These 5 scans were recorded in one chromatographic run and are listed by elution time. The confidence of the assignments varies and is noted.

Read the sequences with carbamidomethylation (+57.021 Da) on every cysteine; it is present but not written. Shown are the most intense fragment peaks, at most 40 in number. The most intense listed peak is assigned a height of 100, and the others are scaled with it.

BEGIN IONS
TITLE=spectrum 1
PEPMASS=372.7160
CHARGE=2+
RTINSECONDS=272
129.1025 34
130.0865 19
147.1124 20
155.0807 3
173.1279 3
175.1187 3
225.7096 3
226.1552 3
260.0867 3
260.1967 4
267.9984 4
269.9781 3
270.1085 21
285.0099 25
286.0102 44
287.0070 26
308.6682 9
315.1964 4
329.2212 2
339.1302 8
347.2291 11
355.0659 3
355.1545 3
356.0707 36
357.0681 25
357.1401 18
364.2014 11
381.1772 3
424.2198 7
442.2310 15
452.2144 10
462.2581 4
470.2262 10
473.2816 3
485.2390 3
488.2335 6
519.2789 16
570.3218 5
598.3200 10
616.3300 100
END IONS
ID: KPDGTVK (confidence 0.80)
Assigned peaks: y1 (147.1124), y3 (347.2291), y5 (519.2789), y6 (616.3300), y6^2+ (308.6682), b2 (226.1552), b6 (598.3200), y1-H2O (129.1025), y1-NH3 (130.0865), y3-H2O (329.2212), b4-NH3 (381.1772), a6 (570.3218), parent-NH3^2+ (364.2014), int. PDG (270.1085), int. PDGTV (470.2262)

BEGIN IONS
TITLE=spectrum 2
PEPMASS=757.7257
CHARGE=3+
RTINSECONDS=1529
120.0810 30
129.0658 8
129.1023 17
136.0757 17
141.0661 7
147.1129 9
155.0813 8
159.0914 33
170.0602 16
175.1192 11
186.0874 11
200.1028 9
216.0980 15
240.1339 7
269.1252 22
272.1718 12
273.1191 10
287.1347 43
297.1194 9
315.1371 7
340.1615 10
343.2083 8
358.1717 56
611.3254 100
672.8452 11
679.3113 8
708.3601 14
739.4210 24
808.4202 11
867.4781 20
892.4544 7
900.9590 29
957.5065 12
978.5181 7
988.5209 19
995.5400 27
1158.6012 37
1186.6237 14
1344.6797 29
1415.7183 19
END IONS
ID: KPSGLNGEASKSQEM[Oxidation]VHLVNK via the M+2 peak (confidence 0.30)
Assigned peaks: y1 (147.1129), y12 (1415.7183), y12^2+ (708.3601), y14^2+ (808.4202), y1-H2O (129.1023)

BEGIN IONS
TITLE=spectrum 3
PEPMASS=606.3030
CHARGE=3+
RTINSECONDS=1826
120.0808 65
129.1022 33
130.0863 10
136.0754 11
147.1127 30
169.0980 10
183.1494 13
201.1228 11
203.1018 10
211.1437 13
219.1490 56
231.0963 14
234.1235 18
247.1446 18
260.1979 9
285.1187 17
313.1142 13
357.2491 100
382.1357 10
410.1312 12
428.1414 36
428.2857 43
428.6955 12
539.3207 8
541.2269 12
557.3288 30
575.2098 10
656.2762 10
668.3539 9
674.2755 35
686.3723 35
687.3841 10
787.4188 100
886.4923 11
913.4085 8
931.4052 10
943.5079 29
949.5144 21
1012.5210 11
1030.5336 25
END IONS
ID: VFSN[Ammonia-loss]GADLSGVTEEAPLK (confidence 0.70)
Assigned peaks: y1 (147.1127), y2 (260.1979), y3 (357.2491), y4 (428.2857), y5 (557.3288), y6 (686.3723), y7 (787.4188), y8 (886.4923), y9 (943.5079), y10 (1030.5336), b2 (247.1446), b7 (674.2755), b10 (931.4052), y1-H2O (129.1022), y1-NH3 (130.0863), y5-H2O (539.3207), y6-H2O (668.3539), y10-H2O (1012.5210), b10-H2O (913.4085), a2 (219.1490), int. AP (169.0980), int. PL-CO (183.1494), int. LS (201.1228), int. TE-CO (203.1018), int. PL (211.1437), int. TE (231.0963), int. SN[Ammonia-loss]GA (313.1142), imm. F (120.0808)

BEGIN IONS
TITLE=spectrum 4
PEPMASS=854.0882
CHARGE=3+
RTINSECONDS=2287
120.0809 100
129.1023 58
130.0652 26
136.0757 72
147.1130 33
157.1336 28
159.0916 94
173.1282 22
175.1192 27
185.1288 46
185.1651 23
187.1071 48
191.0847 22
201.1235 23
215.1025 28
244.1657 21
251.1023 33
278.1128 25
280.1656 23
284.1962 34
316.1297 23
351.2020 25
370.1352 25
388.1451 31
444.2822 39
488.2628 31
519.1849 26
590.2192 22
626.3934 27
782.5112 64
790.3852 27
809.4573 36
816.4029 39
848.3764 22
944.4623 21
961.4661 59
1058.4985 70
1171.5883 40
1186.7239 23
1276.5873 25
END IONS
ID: SM[Oxidation]GGKED[Methyl]LIWELLNQAQEHFGK (confidence 0.15) or SM[Oxidation]GGKE[Methyl]DLIWELLNQAQEHFGK (confidence 0.15) or SM[Oxidation]GGK[Methyl]EDLIWELLNQAQEHFGK (confidence 0.10)
Assigned peaks, assuming the first: y1 (147.1130), y3 (351.2020), y4 (488.2628), y7 (816.4029), y8 (944.4623), y9 (1058.4985), y10 (1171.5883), b8 (848.3764), b9 (961.4661), b11 (1276.5873), y1-H2O (129.1023), y2-NH3 (187.1071), int. WE (316.1297), imm. F (120.0809), imm. W (159.0916)

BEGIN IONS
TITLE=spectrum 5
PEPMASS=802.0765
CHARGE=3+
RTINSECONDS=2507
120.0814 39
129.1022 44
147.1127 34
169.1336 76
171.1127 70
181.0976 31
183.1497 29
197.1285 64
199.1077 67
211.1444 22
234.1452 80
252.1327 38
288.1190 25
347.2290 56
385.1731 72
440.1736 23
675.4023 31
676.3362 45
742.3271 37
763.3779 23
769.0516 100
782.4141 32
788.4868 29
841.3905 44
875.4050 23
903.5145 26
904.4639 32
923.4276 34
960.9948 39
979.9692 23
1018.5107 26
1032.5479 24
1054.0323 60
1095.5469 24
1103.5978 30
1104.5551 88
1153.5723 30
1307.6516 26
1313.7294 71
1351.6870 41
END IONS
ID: not identified

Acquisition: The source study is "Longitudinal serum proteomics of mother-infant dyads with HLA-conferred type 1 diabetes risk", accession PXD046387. Organism: Homo sapiens. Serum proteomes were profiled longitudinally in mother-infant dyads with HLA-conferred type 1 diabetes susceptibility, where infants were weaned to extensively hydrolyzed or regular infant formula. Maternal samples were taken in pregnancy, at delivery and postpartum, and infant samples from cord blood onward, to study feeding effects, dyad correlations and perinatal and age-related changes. Experimental condition: material: cord blood serum; clinical group: HLA-conferred type 1 diabetes risk; time: birth. Cleaved with trypsin. The mass spectrometer used was Q Exactive HF, with HCD as the fragmentation method.